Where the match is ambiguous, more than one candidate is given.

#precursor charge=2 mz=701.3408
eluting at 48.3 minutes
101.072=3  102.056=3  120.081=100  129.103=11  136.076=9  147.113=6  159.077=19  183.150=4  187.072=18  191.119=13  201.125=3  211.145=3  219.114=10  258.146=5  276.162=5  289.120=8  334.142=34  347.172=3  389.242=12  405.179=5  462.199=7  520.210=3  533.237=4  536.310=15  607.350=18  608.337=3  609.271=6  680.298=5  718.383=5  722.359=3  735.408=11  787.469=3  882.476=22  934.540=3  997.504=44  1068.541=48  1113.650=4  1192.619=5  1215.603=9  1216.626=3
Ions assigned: 147.113 [y1], 389.242 [y3], 536.310 [y4], 607.350 [y5], 735.408 [y6], 882.476 [y7], 997.504 [y8], 1068.541 [y9], 1215.603 [y10], 187.072 [b2], 334.142 [b3], 405.179 [b4], 520.210 [b5], 129.103 [y1-H2O], 258.146 [y2-H2O], 718.383 [y6-NH3], 159.077 [a2], 191.119 [internal AF-CO], 219.114 [internal AF], 347.172 [internal FQA], 462.199 [internal ADFQ], 101.072 [Q immonium], 102.056 [E immonium], 120.081 [F immonium]
Peptide call: DAFADFQAFLEK (prob. 99%)
Modified residues: none | Elemental formula: C66H92N14O20 | Error: +4.1 ppm | Intensity explained: 86% | Bond coverage: 9 of 11 | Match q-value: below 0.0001 | Taxon: Nitratidesulfovibrio vulgaris | Observed mass: 1400.667 Da

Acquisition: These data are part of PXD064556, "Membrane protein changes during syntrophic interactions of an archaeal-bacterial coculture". Species listed for the study: Nitratidesulfovibrio vulgaris str. Hildenborough and Methanococcus maripaludis S2. Conditions of this sample: material: whole cells; medium: CCMA medium, anaerobic, 37 °C; time: stationary phase. The protease here was trypsin. The spectra come from Orbitrap Exploris 480, and fragmentation was by HCD.